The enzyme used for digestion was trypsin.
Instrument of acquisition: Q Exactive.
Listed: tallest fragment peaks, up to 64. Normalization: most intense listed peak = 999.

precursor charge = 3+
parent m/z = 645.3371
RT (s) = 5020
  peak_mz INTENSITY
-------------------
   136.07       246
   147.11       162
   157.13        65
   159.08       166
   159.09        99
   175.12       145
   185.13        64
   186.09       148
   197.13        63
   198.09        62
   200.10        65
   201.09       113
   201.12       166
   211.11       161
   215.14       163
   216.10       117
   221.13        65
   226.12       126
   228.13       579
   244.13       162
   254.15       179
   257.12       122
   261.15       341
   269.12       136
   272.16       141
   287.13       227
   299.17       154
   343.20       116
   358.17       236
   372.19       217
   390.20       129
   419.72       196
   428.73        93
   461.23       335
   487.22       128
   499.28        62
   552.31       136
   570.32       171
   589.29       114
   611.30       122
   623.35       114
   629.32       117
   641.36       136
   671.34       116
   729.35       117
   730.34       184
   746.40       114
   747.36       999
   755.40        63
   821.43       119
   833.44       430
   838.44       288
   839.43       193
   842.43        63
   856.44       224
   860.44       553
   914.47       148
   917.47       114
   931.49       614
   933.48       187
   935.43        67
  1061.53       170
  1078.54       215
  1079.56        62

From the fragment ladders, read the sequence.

The neutral mass is 1932.989 Da for the 3+ precursor at m/z 645.3371.

y ions, from the C-terminus, starting at water plus a proton (19.018):
y1 147.11: +128.09 = K
y2 261.15: +114.04 = N
y3 390.20: +129.05 = E
y4 461.23: +71.03 = A
y5 589.29: +128.06 = Q
y7 747.36: +158.07 = maybe A + S, or G + T; order not shown
y8 860.44: +113.08 = L/I
y9 931.49: +71.05 = A
y10 1078.54: +147.05 = F
Going from the last y ion to the whole peptide (MH+): 855.46 = a stretch that the mass alone does not identify

The b ladder begins at 1.007 (a proton) and is read from the N-terminus:
b2 228.13: +227.12 = maybe A + R, or L/I + N, or Q + V; order not shown
b3 299.17: +71.04 = A
b5 499.28: +200.11 = maybe L/I + S, or T + V; order not shown
b6 570.32: +71.04 = A
b7 641.36: +71.04 = A
b8 755.40: +114.04 = N
b9 856.44: +101.04 = T

Result: <gap 227.12>A<gap 200.11>AANTFAL<gap 158.07>QAENK, incomplete where a mass is shown. L is written for L/I.

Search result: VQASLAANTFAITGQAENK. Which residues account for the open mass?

The gap of 227.12 is VQ, calculated 227.127.
The gap of 200.11 is SL, calculated 200.116.
The gap of 158.07 is TG, calculated 158.069.
Calculated mass 1932.991 Da; observed 1932.989 Da.

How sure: 0.99
What each peak is:
747.36 y7
931.49 y9
228.13 b2
860.44 y8
261.15 y2
461.23 y4
838.44 b9-H2O
358.17 internal AANT
287.13 internal QAS
856.44 b9
372.19 y3-H2O
1078.54 y10
839.43 b9-NH3
730.34 y7-NH3
254.15 internal ASL-H2O
570.32 b6
1061.53 y10-NH3
159.08 internal AS
201.12 internal SL
215.14 internal IT
244.13 y2-NH3
147.11 y1
211.11 b2-NH3
299.17 b3
186.09 internal AN
272.16 internal ASL
269.12 internal QAS-H2O
552.31 b6-H2O
641.36 b7
390.20 y3
257.12 internal AAN
729.35 y7-H2O
216.10 internal NT
343.20 internal ASLA
623.35 b7-H2O
589.29 y5
201.09 internal AE
200.10 internal QA
157.13 internal LA-CO
185.13 internal LA
197.13 internal IT-H2O
842.43 y8-H2O
755.40 b8
499.28 b5
198.09 internal NT-H2O